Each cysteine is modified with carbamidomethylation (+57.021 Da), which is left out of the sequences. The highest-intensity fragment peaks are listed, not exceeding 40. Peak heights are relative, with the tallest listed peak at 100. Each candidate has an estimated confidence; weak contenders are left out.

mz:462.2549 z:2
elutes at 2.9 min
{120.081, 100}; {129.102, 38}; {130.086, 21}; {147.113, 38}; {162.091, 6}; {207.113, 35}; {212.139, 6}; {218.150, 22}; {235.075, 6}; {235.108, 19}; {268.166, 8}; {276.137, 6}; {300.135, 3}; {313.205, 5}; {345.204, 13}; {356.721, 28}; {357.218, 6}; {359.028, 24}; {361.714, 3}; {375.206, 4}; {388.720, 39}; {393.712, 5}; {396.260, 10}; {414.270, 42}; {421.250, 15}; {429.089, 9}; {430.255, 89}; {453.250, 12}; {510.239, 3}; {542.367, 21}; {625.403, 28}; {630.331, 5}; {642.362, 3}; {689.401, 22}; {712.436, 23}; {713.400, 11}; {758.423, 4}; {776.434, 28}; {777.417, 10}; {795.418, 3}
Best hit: FSM(+15.99)KPVAK
Posterior probability: 0.99
Competing matches: n/a
Modifications: oxidation on M3
Formula: C42H70N10O11S
Intensity explained: 87%
Bonds covered: 6 of 7
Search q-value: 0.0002
Measured neutral mass: 922.495 Da
What each peak is: Imm-F 120.081 | y(1)-H2O 129.102 | y(1)-NH3 130.086 | y(1) 147.113 | a(2) 207.113 | y(2) 218.150 | int(SM(+15.99)) 235.075 | b(2) 235.108 | int(PVA) 268.166 | int(M(+15.99)K) 276.137 | y(6)-CH4SO^2 313.205 | y(6)^2 345.204 | y(7)-CH4SO^2 356.721 | y(7)^2 388.720 | y(4)-H2O 396.260 | y(4) 414.270 | prec-CH4SO^2 430.255 | prec-H2O^2 453.250 | b(4) 510.239 | y(5) 542.367 | y(6)-CH4SO 625.403 | b(6)-CH4SO 642.362 | y(6) 689.401 | y(7)-CH4SO 712.436 | b(7)-CH4SO 713.400 | y(7)-H2O 758.423 | y(7) 776.434

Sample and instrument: Proteins were proteolysed with trypsin. How were the ions fragmented? By HCD.